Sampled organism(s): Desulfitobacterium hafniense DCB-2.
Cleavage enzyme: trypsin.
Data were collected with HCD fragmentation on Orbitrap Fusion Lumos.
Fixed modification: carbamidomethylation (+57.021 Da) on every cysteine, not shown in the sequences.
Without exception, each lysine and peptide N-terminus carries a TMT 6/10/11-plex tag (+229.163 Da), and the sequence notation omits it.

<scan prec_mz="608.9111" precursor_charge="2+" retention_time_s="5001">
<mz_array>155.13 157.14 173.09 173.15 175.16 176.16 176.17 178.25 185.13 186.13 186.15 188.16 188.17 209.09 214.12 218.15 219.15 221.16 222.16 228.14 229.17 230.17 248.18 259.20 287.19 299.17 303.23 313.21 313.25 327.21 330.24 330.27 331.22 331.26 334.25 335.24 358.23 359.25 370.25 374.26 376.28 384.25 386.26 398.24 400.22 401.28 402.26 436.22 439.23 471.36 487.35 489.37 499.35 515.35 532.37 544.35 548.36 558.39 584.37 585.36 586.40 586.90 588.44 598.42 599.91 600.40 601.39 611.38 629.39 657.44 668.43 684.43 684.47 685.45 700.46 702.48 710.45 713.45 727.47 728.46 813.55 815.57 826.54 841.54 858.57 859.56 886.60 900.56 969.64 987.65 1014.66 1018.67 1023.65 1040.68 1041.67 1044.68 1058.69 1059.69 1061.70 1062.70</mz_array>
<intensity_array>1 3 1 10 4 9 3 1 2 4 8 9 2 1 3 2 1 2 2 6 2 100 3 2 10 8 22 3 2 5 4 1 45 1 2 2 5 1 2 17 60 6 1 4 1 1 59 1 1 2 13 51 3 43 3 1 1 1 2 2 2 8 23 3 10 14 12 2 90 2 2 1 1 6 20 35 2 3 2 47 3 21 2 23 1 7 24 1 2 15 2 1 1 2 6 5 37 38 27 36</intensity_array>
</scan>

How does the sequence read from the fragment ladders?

The precursor, m/z 608.9111 with charge state 2+, has neutral mass 1215.808 Da.

y ladder as read from the C-terminus, with water plus a proton (19.018) as the base:
y1 376.28: +357.26 = K(+229.16)
y2 489.37: +113.09 = L/I
y3 588.44: +99.07 = V
y4 702.48: +114.04 = N
y5 815.57: +113.09 = L/I
y6 886.60: +71.03 = A
Interval from the last y ion to the full peptide (MH+): 330.21 = T with the terminal +229.16

b ladder, starting at 1.007 for a proton, read from the N-terminus:
b1 331.22: +330.21 = T with the terminal +229.16
b2 402.26: +71.04 = A
b3 515.35: +113.09 = L/I
b4 629.39: +114.04 = N
b5 728.46: +99.07 = V
b6 841.54: +113.08 = L/I
Last b ion to MH+ minus water: 357.26 = K(+229.16)

The peptide that matches is TALNVLK, with a calculated mass of 1215.796 Da. Caveat: nothing in these steps tells L from I.

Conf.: near certain, 99%
Ion assignments:
ion	m/z
y1	376.28
y2	489.37
y3	588.44
y4	702.48
y5	815.57
y6	886.60
b1	331.22
b2	402.26
b3	515.35
b4	629.39
b5	728.46
b6	841.54
y1-NH3	359.25
y2-H2O	471.36
y4-H2O	684.47
y4-NH3	685.45
b2-H2O	384.25
b4-H2O	611.38
b5-H2O	710.45
a1	303.23
a2	374.26
a3	487.35
a4	601.39
a5	700.46
a6	813.55
prec-H2O++	599.91
prec-NH3++	600.40
int AL-CO	157.14
int AL	185.13
int NV-CO	186.13
int NV	214.12
int LN	228.14
int ALN	299.17
int LNV	327.21
int ALNV	398.24
tag ion	230.17